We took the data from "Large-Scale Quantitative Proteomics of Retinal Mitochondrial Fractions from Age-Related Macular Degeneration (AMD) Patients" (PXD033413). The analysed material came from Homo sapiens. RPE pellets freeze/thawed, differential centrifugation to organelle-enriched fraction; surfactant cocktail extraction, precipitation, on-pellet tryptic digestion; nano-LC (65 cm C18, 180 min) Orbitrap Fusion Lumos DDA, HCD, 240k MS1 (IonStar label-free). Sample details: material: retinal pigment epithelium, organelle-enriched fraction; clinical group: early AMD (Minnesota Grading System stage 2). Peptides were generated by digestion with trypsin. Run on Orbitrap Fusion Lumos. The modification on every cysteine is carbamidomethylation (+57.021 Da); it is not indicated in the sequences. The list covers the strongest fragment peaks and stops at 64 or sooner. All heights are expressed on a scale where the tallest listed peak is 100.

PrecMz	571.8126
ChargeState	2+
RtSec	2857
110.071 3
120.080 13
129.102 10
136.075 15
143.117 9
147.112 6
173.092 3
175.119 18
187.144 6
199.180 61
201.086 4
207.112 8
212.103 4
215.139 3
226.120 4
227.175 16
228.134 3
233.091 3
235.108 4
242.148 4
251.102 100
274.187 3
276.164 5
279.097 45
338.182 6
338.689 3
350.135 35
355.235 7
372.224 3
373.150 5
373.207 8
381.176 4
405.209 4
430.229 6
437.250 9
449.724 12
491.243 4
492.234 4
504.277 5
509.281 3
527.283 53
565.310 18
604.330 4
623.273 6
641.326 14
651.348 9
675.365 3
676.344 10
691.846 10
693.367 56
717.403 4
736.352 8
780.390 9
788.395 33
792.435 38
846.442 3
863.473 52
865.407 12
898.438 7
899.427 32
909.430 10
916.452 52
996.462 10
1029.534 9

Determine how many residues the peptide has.
10 residues.

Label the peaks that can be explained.
147.112 is y1 +K; 373.207 is y3 +PE; 430.229 is y4 +G; 527.283 is y5 +P; 641.326 is y6 +N; 788.395 is y7 +F; 916.452 is y8 +Q; 1029.534 is y9 +I; 227.175 is b2 +II; 355.235 is b3 +Q; 129.102 is y1-18; 898.438 is y8-18; 899.427 is y8-17; 449.724 is y8-18^2; 199.180 is a2; 381.176 is internal PGPE; 120.080 is immonium F

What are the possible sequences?
IIQFNPGPEK (prob. 0.99)
Probable co-eluting peptide: DYAVQQYVR (2+), giving 175.119 is y1; 274.187 is y2; 279.097 is b2; 350.135 is b3; 437.250 is y3; 565.310 is y4; 693.367 is y5; 792.435 is y6; 863.473 is y7